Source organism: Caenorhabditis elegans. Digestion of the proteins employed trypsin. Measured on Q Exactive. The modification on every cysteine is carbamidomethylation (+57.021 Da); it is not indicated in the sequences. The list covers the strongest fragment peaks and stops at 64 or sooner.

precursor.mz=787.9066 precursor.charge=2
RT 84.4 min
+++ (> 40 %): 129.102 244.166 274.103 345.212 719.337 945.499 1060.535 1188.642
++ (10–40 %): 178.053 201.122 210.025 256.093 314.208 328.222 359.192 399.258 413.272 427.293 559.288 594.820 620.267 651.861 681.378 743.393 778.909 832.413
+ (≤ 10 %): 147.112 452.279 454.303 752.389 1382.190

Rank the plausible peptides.
1) ASDIKDLIVCDTPK (99%)

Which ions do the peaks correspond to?
- 1060.535: y(9)
- 274.103: b(3)
- 244.166: y(2)
- 129.102: y(1)-H2O
- 719.337: y(6)
- 1188.642: y(10)
- 345.212: y(3)
- 945.499: y(8)
- 620.267: y(5)
- 256.093: b(3)-H2O
- 594.820: y(10)(2+)
- 832.413: y(7)
- 743.393: b(7)
- 778.909: precursor-H2O(2+)
- 752.389: y(13)(2+)
- 147.112: y(1)

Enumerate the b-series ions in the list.
b3 and b7.

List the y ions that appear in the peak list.
y1, y2, y3, y5, y6, y7, y8, y9, y10 and y13.